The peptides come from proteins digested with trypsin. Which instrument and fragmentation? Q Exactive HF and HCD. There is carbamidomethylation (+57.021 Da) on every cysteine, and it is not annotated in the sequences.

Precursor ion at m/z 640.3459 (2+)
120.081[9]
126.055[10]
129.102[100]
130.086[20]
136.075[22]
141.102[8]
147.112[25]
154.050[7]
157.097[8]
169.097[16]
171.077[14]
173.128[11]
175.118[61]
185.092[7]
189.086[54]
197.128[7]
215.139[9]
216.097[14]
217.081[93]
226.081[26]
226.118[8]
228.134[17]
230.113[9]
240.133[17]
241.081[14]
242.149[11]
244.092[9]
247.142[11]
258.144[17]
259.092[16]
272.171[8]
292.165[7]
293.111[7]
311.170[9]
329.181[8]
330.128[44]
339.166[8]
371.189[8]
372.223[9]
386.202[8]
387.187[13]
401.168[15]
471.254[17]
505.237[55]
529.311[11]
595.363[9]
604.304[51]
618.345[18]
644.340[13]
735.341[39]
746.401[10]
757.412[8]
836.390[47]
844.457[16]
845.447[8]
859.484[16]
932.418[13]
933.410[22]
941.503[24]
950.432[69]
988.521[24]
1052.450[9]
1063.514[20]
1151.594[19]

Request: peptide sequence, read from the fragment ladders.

Precursor at m/z 640.3459 and 2+, hence neutral mass 1278.677 Da.

From a start of water plus a proton (19.018), the y ions read from the C-terminal end:
y1 147.112: +128.094 = K
y(n) 618.345: +471.233 = an unread stretch
y(n) 746.401: +128.056 = Q
y(n) 859.484: +113.083 = L/I
y(n) 988.521: +129.037 = E
y(n) 1151.594: +163.073 = Y
From the final y ion to the full peptide (MH+): 128.09 = K

Together the steps give KYELQ<471.233>K, with each open stretch written as its mass. Read L as L or I.

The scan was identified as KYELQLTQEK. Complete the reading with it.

LTQE accounts for the 471.233 gap (calc. 471.233).
Whole peptide: calculated 1278.682 Da, measured 1278.677.

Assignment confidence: firm
Fragment matches:
y1	147.112
y5	618.345
y6	746.401
y7	859.484
y8	988.521
y9	1151.594
b2	292.165
y1-H2O	129.102
y1-NH3	130.086
y2-H2O	258.144
y3-H2O	386.202
y3-NH3	387.187
b5-H2O	644.340
b6-H2O	757.412
imm Y	136.075